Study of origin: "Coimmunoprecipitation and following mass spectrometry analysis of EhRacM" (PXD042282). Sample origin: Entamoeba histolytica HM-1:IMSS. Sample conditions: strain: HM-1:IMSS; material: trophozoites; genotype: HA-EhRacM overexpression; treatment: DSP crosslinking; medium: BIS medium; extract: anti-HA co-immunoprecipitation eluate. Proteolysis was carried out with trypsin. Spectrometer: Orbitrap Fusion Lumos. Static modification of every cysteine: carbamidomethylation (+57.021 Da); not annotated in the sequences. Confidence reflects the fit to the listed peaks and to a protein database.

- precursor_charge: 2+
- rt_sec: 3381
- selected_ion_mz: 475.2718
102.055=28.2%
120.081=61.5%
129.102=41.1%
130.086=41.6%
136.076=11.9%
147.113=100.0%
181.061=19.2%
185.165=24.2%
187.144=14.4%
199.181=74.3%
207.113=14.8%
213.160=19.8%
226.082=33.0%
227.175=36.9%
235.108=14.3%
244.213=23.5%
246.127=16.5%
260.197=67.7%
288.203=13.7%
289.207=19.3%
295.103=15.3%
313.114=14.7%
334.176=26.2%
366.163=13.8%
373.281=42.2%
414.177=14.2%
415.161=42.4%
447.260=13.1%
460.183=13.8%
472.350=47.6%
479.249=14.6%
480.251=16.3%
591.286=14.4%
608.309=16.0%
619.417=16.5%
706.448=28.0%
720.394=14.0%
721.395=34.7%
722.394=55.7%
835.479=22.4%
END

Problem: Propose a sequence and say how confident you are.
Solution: ENSFVIIK
ID confidence: secure, 99%

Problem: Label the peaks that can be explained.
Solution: {"y1+ +K": 147.113, "y2+ +I": 260.197, "y3+ +I": 373.281, "y4+ +V": 472.350, "y5+ +F": 619.417, "y6+ +S": 706.448, "y1-H2O+": 129.102, "y1-NH3+": 130.086, "b2-H2O+": 226.082, "b3-H2O+": 313.114, "b4-H2O+": 460.183, "a1+": 102.055, "int(VI-CO)": 185.165, "int(II-CO)": 199.181, "int(SF-CO)": 207.113, "int(VI)": 213.160, "int(II)": 227.175, "int(SF)": 235.108, "int(SFV)": 334.176, "int(SFVI)": 447.260, "imm. F": 120.081}

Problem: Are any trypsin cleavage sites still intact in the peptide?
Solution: It has none.

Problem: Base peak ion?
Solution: The peak at m/z 147.113 belongs to y1+, i.e. the last residue (K), charge 1+.